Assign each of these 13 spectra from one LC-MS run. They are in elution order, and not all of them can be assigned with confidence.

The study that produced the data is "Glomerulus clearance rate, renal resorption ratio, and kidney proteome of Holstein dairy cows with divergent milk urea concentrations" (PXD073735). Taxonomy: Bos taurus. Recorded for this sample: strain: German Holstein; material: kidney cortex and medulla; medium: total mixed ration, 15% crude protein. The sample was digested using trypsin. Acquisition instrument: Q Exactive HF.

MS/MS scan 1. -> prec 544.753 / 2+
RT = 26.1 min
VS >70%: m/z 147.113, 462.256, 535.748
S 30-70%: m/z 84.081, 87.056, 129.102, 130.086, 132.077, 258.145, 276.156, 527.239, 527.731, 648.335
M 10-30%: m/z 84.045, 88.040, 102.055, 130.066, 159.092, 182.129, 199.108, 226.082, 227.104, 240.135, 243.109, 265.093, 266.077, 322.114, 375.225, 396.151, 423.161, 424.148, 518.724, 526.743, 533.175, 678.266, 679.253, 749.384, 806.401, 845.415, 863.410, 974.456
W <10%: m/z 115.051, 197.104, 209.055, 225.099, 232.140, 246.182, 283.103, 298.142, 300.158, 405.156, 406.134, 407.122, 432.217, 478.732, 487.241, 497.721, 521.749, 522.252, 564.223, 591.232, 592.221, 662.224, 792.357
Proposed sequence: N(-17.03)QGGTWSVEK (60%); else NQ(-17.03)GGTWSVEK (15%)
Positional isomers that this scan does not fully resolve.
Labelled peaks, assuming the first: 147.113 [y1] | 276.156 [y2] | 375.225 [y3] | 462.256 [y4] | 648.335 [y5] | 749.384 [y6] | 806.401 [y7] | 432.217 [y8++] | 226.082 [b2] | 283.103 [b3] | 129.102 [y1-H2O] | 130.086 [y1-NH3] | 258.145 [y2-H2O] | 845.415 [y8-H2O] | 974.456 [y9-NH3] | 487.241 [y9-H2O++] | 209.055 [b2-NH3] | 265.093 [b3-H2O] | 266.077 [b3-NH3] | 322.114 [b4-H2O] | 423.161 [b5-H2O] | 424.148 [b5-NH3] | 535.748 [precursor-H2O++] | 87.056 [int GG-CO] | 115.051 [int GG] | 243.109 [int QGG] | 84.045 [imm. E-H2O] | 84.081 [imm. K-NH3] | 102.055 [imm. E] | 159.092 [imm. W]

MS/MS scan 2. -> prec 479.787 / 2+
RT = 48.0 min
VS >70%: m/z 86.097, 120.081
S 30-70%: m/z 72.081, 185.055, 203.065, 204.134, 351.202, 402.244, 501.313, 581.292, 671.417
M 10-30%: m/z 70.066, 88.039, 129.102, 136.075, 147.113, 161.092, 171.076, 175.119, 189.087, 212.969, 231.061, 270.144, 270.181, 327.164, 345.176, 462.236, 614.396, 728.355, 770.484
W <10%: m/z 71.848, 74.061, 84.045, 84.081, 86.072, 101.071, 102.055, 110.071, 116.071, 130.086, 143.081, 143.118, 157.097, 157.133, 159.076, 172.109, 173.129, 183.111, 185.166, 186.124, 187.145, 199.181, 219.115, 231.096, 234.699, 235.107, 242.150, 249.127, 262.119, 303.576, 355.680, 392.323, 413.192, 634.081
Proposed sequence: STVGIVGLGR (99%)
Chemical formula: C41H75N13O13
Explained intensity: 46%
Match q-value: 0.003
Residues the ladder does not order: S1-T2, G7-G9
Labelled peaks: 175.119 [y1] | 402.244 [y4] | 501.313 [y5] | 614.396 [y6] | 671.417 [y7] | 770.484 [y8] | 189.087 [b2] | 345.176 [b4] | 171.076 [b2-H2O] | 270.144 [b3-H2O] | 327.164 [b4-H2O] | 161.092 [a2] | 129.102 [int VG-CO] | 157.097 [int VG] | 270.181 [int VGI] | 72.081 [imm. V] | 74.061 [imm. T] | 86.097 [imm. L/I]

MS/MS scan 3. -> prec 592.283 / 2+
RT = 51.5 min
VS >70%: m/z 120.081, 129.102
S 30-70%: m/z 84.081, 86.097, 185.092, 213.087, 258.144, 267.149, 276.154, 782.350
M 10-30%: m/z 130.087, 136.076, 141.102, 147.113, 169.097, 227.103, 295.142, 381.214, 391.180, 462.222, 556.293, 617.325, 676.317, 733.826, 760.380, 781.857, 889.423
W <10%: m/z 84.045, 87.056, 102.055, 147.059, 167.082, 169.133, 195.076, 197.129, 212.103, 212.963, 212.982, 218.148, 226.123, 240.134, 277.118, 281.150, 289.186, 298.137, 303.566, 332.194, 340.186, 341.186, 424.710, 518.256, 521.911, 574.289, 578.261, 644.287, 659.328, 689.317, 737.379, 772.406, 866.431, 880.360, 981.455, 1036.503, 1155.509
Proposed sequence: FFEE(+14.02)VNDAAK (90%)
Chemical formula: C54H78N12O18
Explained intensity: 39%
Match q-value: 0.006
Residues the ladder does not order: N6-D7
Labelled peaks: 147.113 [y1] | 218.148 [y2] | 289.186 [y3] | 518.256 [y5] | 617.325 [y6] | 760.380 [y7] | 889.423 [y8] | 1036.503 [y9] | 295.142 [b2] | 129.102 [y1-H2O] | 130.087 [y1-NH3] | 267.149 [a2] | 84.045 [imm. E-H2O] | 84.081 [imm. K-NH3] | 87.056 [imm. N] | 102.055 [imm. E] | 120.081 [imm. F]

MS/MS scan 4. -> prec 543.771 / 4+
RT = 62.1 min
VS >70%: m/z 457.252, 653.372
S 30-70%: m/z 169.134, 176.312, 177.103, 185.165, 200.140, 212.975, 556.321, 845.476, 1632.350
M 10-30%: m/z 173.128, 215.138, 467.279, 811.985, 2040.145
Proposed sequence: GFSLQLSDHSEAM(+15.99)VPVAGPGR with an M+1 precursor (55%)
Labelled peaks: 457.252 [y5] | 556.321 [y6] | 653.372 [y7] | 177.103 [a2]

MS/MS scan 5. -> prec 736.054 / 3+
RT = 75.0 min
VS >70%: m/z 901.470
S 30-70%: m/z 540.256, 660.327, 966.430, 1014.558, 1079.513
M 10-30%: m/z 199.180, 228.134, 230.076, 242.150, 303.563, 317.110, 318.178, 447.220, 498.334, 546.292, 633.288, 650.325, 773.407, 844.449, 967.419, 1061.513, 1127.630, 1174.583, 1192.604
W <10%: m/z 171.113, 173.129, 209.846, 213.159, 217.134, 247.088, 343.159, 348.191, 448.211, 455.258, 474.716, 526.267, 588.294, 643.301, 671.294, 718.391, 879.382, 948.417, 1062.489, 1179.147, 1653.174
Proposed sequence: GHLDNISN(+0.98)NLLIGAINVENGK (50%); else GHLDNISNN(+0.98)LLIGAINVENGK (45%)
Positional isomers that this scan does not fully resolve.
Labelled peaks, assuming the first: 318.178 [y3] | 447.220 [y4] | 546.292 [y5] | 660.327 [y6] | 773.407 [y7] | 844.449 [y8] | 901.470 [y9] | 1014.558 [y10] | 1127.630 [y11] | 650.325 [b6] | 966.430 [b9] | 1079.513 [b10] | 540.256 [b10++] | 1192.604 [b11] | 643.301 [y6-NH3] | 633.288 [b6-NH3] | 948.417 [b9-H2O] | 474.716 [b9-H2O++] | 1061.513 [b10-H2O] | 1062.489 [b10-NH3] | 1174.583 [b11-H2O] | 588.294 [b11-NH3++] | 171.113 [int IG] | 228.134 [int NI] | 230.076 [int DN] | 242.150 [int IGA] | 317.110 [int SN(+0.98)N] | 343.159 [int LDN]

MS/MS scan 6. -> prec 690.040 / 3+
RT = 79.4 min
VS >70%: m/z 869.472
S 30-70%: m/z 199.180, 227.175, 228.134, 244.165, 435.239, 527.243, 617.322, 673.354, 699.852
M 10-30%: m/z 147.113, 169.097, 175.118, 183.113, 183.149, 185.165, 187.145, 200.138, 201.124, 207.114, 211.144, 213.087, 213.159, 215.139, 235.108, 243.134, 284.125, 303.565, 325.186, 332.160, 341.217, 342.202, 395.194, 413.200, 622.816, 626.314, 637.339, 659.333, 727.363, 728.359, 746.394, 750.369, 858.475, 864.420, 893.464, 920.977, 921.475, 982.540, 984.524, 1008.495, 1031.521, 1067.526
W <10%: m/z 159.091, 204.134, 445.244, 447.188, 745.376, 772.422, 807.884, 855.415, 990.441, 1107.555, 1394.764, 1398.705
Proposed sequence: LLDPAYPDVTLPLNSDVPK with an M+1 precursor (99%)
Chemical formula: C95H151N21O30
Explained intensity: 41%
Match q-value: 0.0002
Residues the ladder does not order: P4-Y6, P7-L11, N14-V17
Labelled peaks: 147.113 [y1] | 244.165 [y2] | 659.333 [y6] | 772.422 [y7] | 869.472 [y8] | 435.239 [y8++] | 920.977 [y17++] | 227.175 [b2] | 342.202 [b3] | 673.354 [b6] | 199.180 [a2] | 284.125 [int DPA] | 325.186 [int PLN] | 332.160 [int PAY] | 413.200 [int PDVT] | 447.188 [int DPAY] | 527.243 [int PLNSD] | 626.314 [int PLNSDV] | 921.475 [y17++ iso1]

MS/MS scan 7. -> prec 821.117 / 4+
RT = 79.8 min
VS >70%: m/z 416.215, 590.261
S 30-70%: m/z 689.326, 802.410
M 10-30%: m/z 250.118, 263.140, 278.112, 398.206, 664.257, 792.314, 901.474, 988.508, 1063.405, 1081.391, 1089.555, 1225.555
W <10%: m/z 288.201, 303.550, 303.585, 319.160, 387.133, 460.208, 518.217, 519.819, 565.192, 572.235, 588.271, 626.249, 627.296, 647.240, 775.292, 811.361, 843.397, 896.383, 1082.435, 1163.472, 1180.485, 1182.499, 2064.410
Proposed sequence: NYDGDVQSDSVAQGYGSLGMM(+15.99)TSVLVC(+71.04)PDGK with an M+1 precursor (45%); else NYDGDVQSDSVAQGYGSLGM(+15.99)MTSVLVC(+71.04)PDGK with an M+1 precursor (45%)
Positional isomers that this scan does not fully resolve.
Labelled peaks, assuming the first: 319.160 [y3] | 416.215 [y4] | 590.261 [y5] | 689.326 [y6] | 802.410 [y7] | 901.474 [y8] | 988.508 [y9] | 1089.555 [y10] | 278.112 [b2] | 565.192 [b5] | 664.257 [b6] | 792.314 [b7] | 1081.391 [b10] | 1180.485 [b11] | 398.206 [y4-H2O] | 775.292 [b7-NH3] | 1063.405 [b10-H2O] | 250.118 [a2] | 387.133 [int C(+71.04)PD]

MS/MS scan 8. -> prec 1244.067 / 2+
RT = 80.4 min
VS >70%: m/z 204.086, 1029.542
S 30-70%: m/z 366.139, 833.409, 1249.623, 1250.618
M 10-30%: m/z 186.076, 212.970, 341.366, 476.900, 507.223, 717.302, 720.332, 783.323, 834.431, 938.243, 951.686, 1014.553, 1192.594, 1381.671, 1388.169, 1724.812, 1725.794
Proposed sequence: EVMDTWTNQMGYPVLNVDNMK with an M+2 precursor (80%); else EVMDTWTN(+0.98)QMGYPVLNVDNMK with an M+1 precursor (5%)
The 1 Da shift has two readings: isotope or deamidation.
Labelled peaks, assuming the first: 507.223 [y4] | 720.332 [y6] | 833.409 [y7] | 1029.542 [y9] | 1192.594 [y10] | 1249.623 [y11] | 1250.618 [y11 iso1]

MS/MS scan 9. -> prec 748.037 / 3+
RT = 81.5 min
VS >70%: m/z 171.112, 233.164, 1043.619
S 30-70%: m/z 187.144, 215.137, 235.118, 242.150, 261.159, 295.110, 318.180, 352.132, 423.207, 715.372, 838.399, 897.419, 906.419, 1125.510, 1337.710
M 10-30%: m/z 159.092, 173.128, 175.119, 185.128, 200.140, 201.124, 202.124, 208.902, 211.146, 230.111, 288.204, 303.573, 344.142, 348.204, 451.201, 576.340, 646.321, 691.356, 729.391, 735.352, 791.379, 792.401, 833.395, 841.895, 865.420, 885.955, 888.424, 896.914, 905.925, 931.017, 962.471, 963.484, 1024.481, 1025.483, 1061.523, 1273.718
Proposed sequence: AVFIQ(+0.98)TLDDLTWM(+15.99)DAETKK (55%); else AVFIQTLDDLTWM(+15.99)DAETKK with an M+1 precursor (35%)
The 1 Da shift has two readings: isotope or deamidation.
Labelled peaks, assuming the first: 576.340 [y5] | 691.356 [y6] | 838.399 [y7] | 1024.481 [y8] | 1125.510 [y9] | 791.379 [y13++] | 841.895 [y14++] | 906.419 [y15++] | 171.112 [b2] | 318.180 [b3] | 1061.523 [y9-CH4SO] | 833.395 [y14-NH3++] | 897.419 [y15-H2O++] | 344.142 [int LDD] | 159.092 [imm. W] | 1025.483 [y8 iso1]

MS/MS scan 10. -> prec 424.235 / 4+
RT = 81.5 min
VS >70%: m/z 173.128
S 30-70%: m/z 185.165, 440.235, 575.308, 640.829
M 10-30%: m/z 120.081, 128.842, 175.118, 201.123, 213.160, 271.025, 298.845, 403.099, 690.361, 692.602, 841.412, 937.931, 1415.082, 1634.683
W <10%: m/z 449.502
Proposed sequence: SLLVMIVRPEDHGAR with an M+1 precursor (90%)
Chemical formula: C73H125N23O21S
Explained intensity: 71%
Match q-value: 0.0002
Residues the ladder does not order: S1-L2, I6-D11, H12-A14
Labelled peaks: 175.118 [y1] | 440.235 [y4] | 575.308 [y10++] | 640.829 [y11++] | 690.361 [y12++] | 201.123 [b2] | 173.128 [a2] | 185.165 [int LV-CO] | 213.160 [int LV]

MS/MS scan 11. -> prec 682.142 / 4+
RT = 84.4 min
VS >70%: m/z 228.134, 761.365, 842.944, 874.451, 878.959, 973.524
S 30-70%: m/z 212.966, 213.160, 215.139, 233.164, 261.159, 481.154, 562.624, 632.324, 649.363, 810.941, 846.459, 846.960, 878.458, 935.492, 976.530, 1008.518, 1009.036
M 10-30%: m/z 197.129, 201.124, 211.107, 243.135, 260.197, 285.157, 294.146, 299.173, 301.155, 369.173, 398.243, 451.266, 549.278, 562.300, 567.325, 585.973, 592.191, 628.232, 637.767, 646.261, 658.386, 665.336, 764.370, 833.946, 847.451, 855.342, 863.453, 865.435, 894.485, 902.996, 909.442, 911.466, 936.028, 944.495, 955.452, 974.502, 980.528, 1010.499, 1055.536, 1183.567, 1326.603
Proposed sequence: LVGQIFLGGSIVKGGPVQVLEDQELK with an M+2 precursor (90%)
Chemical formula: C124H207N31O37
Explained intensity: 31%
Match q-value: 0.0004
Residues the ladder does not order: L1-V2, G3-Q4, I5-F6, L7-G15, P16-Q18, D22-E24, L25-K26
Labelled peaks: 260.197 [y2] | 632.324 [y5] | 761.365 [y6] | 874.451 [y7] | 973.524 [y8] | 649.363 [y11++] | 213.160 [b2] | 398.243 [b4] | 658.386 [b6] | 810.941 [y15-H2O++] | 228.134 [int LGG] | 285.157 [int VGQ] | 299.173 [int GQI]

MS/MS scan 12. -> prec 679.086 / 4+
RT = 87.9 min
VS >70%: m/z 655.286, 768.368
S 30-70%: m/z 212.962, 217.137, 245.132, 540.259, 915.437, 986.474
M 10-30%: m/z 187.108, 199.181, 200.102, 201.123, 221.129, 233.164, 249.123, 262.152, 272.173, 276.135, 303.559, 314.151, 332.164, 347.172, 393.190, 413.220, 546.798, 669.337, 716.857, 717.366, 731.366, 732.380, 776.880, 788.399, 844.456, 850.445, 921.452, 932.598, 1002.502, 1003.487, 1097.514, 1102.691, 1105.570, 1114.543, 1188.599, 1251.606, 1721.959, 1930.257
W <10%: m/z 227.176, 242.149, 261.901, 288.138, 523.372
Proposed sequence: IMSVVDPN(+0.98)HSGLVTFQAFIDFMSR with an M+1 precursor (85%)
Chemical formula: C122H186N30O36S2
Explained intensity: 66%
Residues the ladder does not order: I1-M2, V4-L12, V13-F15, S23-R24
Labelled peaks: 262.152 [y2] | 393.190 [y3] | 540.259 [y4] | 655.286 [y5] | 768.368 [y6] | 915.437 [y7] | 986.474 [y8] | 1114.543 [y9] | 731.366 [y12++] | 245.132 [b2] | 332.164 [b3] | 1251.606 [b12] | 1097.514 [y9-NH3] | 314.151 [b3-H2O] | 413.220 [b4-H2O] | 717.366 [b14-H2O++] | 217.137 [a2] | 187.108 [int SV] | 200.102 [int QA] | 201.123 [int VT] | 221.129 [int TF-CO] | 249.123 [int TF] | 276.135 [int FQ] | 347.172 [int FQA]

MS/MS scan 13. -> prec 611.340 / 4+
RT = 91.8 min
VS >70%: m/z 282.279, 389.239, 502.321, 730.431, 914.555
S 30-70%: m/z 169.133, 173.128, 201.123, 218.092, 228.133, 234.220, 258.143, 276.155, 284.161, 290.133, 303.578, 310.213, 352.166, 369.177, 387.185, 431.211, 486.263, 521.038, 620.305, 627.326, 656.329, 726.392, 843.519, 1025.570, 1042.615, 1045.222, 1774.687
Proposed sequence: DGLTVTSPVLMWVQALDIILEK with an M+1 precursor (90%)
Chemical formula: C112H185N25O33S
Explained intensity: 61%
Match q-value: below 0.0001
Residues the ladder does not order: D1-T4, T6-V13, D17-I18, E21-K22
Labelled peaks: 276.155 [y2] | 389.239 [y3] | 502.321 [y4] | 730.431 [y6] | 843.519 [y7] | 914.555 [y8] | 1042.615 [y9] | 387.185 [b4] | 486.263 [b5] | 369.177 [b4-H2O] | 656.329 [b7-H2O] | 258.143 [a3] | 173.128 [int TV-CO] | 201.123 [int TV] | 228.133 [int VQ] | 284.161 [int SPV] | 310.213 [int PVL] | 431.211 [int LMW]